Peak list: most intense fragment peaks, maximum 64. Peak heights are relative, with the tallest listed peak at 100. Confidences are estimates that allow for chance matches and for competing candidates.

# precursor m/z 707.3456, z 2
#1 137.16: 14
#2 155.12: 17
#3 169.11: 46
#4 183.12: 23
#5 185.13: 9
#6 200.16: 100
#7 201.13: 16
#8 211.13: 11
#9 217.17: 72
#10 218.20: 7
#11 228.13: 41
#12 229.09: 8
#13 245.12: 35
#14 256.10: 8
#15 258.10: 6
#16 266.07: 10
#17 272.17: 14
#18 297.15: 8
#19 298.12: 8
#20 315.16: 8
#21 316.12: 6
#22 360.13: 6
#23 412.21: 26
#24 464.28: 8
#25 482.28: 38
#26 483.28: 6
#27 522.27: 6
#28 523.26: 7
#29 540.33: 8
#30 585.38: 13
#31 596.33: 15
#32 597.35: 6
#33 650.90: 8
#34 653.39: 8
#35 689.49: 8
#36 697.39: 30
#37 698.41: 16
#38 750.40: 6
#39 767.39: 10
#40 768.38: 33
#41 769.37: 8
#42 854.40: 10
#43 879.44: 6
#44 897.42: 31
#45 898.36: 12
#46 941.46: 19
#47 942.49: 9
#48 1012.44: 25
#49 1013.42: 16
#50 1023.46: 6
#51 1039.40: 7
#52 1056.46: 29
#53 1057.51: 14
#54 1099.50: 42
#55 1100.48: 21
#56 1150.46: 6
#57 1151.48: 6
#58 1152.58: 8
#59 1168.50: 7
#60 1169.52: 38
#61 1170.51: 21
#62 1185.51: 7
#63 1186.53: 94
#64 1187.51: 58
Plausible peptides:
1. NLSSDEATNPISR(+10) - 0.99
PTMs: a heavy SILAC label on R13
Calculated mass: 1412.6771 Da
Protein match: FMR1-interacting protein NUFIP2 (NUFIP2, Q7Z417)
Position in protein: 110-122
Protein's organism: Homo sapiens
Residues whose order the peaks leave open: N1-L2, P10-I11
Marked peaks:
m/z 185.13: y1
m/z 272.17: y2
m/z 482.28: y4
m/z 596.33: y5
m/z 697.39: y6
m/z 768.38: y7
m/z 897.42: y8
m/z 1012.44: y9
m/z 1099.50: y10
m/z 1186.53: y11
m/z 228.13: b2
m/z 315.16: b3
m/z 464.28: y4-H2O
m/z 750.40: y7-H2O
m/z 879.44: y8-H2O
m/z 1168.50: y11-H2O
m/z 1169.52: y11-NH3
m/z 211.13: b2-NH3
m/z 297.15: b3-H2O
m/z 298.12: b3-NH3
m/z 200.16: a2
m/z 483.28: y4 isotope
m/z 597.35: y5 isotope
m/z 769.37: y7 isotope
m/z 898.36: y8 isotope
m/z 1013.42: y9 isotope
m/z 1100.48: y10 isotope
m/z 1170.51: y11-NH3 isotope
m/z 1187.51: y11 isotope

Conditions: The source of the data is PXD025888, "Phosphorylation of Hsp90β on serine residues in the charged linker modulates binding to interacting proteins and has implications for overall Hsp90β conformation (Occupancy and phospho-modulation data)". The sample was sourced from Homo sapiens. The instrument used was Orbitrap Fusion. Fragment masses are of low resolution, good to about 0.5 m/z.